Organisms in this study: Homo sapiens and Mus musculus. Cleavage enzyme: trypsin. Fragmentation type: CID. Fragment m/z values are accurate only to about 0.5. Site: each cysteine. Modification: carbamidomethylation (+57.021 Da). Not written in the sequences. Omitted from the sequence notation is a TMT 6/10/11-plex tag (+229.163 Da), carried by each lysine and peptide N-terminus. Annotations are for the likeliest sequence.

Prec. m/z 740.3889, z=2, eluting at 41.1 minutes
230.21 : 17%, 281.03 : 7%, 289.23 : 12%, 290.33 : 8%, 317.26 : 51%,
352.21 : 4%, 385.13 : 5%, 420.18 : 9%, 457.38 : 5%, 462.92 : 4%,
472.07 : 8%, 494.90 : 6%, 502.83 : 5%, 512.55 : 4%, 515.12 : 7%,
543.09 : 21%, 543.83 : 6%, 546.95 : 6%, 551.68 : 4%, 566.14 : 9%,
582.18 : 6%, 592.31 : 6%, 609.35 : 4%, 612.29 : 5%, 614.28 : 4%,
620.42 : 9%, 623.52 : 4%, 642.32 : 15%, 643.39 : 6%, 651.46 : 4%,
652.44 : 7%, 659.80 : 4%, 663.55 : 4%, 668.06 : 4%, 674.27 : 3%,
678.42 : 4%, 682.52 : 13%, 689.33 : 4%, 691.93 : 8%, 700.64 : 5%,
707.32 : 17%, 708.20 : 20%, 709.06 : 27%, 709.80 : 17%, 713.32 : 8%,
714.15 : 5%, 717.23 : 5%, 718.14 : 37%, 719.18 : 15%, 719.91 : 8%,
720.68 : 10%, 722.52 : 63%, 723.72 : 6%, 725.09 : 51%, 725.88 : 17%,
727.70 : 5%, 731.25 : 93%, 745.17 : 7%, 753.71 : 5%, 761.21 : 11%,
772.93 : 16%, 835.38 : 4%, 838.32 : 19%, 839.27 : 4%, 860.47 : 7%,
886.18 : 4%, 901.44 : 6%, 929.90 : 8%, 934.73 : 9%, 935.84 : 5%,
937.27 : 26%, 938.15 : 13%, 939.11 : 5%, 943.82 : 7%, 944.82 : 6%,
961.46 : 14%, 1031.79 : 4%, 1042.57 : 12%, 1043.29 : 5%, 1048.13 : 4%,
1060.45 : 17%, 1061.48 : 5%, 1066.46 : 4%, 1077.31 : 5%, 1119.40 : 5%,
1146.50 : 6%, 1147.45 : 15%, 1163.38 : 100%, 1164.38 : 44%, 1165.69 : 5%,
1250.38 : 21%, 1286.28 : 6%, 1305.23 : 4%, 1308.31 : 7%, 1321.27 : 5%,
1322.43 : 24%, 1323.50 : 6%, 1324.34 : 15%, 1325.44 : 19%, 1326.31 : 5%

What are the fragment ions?
y4 at 420.18 | y6 +TV at 620.42 | y7 +S at 707.32 | y8 +M at 838.32 | y9 +V at 937.27 | y10 +E at 1066.46 | y11 +P at 1163.38 | b1 +S at 317.26 | b3 +PE at 543.09 | b4 +V at 642.32 | b6 +MS at 860.47 | b7 +T at 961.46 | b8 +V at 1060.45 | b9 +S at 1147.45 | y7-H2O at 689.33 | y11-NH3 at 1146.50 | b8-H2O at 1042.57 | a1 at 289.23 | a3 at 515.12 | a4 at 614.28 | precursor-H2O++ at 731.25 | b4 isotope at 643.39 | y8 isotope at 839.27 | y9 isotope at 938.15 | b8 isotope at 1061.48 | y11 isotope at 1164.38

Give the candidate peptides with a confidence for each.
SPEVMSTVSGTR
Probability correct: 0.99

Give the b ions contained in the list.
b1, b3, b4, b6, b7, b8 and b9.

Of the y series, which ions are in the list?
y4, y6, y7, y8, y9, y10 and y11.

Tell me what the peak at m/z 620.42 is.
The annotation at m/z 620.42 is y6, which stands for the last 6 residues (TVSGTR), charge 1+.

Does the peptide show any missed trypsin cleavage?
No missed sites.